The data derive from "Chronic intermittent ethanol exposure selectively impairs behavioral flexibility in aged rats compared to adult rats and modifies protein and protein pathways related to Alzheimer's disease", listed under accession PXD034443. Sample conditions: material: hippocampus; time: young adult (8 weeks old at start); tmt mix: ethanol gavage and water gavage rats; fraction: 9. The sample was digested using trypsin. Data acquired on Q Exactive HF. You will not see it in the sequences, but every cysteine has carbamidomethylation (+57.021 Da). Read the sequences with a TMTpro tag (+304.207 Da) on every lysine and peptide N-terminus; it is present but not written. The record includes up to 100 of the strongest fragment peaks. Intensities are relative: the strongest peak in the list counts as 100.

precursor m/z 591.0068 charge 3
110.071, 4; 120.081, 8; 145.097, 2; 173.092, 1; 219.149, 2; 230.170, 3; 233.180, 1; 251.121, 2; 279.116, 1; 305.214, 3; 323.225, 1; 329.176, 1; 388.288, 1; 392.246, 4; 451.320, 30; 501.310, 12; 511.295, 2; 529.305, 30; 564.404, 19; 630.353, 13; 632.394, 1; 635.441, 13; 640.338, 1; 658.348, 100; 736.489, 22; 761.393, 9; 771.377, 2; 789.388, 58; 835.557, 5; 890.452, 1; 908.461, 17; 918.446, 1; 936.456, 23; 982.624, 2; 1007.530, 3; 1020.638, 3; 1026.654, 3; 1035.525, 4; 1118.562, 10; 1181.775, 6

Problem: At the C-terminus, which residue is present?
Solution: K (lysine).

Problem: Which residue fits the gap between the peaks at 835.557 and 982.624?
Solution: Gap 147.067: phenylalanine (F), residue mass 147.068.

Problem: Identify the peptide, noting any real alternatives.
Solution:
1. SHEMFVTAIK	high, 99%

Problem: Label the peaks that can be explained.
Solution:
m/z 658.348: b3
m/z 789.388: b4
m/z 529.305: b2
m/z 451.320: y1
m/z 936.456: b5
m/z 736.489: y4
m/z 564.404: y2
m/z 908.461: a5
m/z 630.353: a3
m/z 635.441: y3
m/z 501.310: a2
m/z 1118.562: b7-H2O
m/z 761.393: a4
m/z 120.081: imm F
m/z 835.557: y5
m/z 392.246: b1
m/z 110.071: imm H
m/z 1035.525: b6
m/z 305.214: cleaved tag
m/z 1007.530: a6
m/z 511.295: b2-H2O
m/z 145.097: internal TA-CO
m/z 251.121: internal MF-CO
m/z 771.377: b4-H2O
m/z 982.624: y6
m/z 173.092: internal TA
m/z 279.116: internal MF
m/z 918.446: b5-H2O
m/z 640.338: b3-H2O

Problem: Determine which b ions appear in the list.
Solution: b1, b2, b3, b4, b5 and b6.